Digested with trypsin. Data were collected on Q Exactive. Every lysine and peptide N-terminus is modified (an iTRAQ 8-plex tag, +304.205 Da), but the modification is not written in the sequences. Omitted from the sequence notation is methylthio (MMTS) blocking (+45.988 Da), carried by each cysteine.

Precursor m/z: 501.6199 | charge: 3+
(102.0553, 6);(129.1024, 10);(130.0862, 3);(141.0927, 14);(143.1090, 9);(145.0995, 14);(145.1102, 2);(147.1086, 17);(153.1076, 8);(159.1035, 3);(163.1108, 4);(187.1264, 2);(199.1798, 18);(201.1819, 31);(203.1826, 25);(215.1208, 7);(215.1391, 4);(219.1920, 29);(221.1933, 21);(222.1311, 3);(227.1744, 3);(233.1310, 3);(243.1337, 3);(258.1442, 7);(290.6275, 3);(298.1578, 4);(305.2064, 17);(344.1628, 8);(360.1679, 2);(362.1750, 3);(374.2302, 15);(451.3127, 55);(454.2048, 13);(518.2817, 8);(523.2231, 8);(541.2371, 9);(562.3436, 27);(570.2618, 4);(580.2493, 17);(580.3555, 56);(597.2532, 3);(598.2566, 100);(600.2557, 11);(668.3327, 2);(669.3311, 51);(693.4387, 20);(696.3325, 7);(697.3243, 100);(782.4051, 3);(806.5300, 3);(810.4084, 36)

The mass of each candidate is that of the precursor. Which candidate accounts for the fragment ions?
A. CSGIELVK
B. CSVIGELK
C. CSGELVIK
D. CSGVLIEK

D. b and y ions that find a matching peak: 4 for A, 5 for B, 4 for C and 8 for D.

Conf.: firm, 99%
Fragment assignments: 697.32 (b4) | 598.26 (b3) | 580.36 (y2) | 451.31 (y1) | 669.33 (a4) | 810.41 (b5) | 562.34 (y2-H2O) | 693.44 (y3) | 199.18 (int LI-CO) | 580.25 (b3-H2O) | 454.20 (b1) | 541.24 (b2) | 523.22 (b2-H2O) | 102.06 (immonium E) | 570.26 (a3) | 215.14 (int IE-CO) | 243.13 (int IE) | 227.17 (int LI)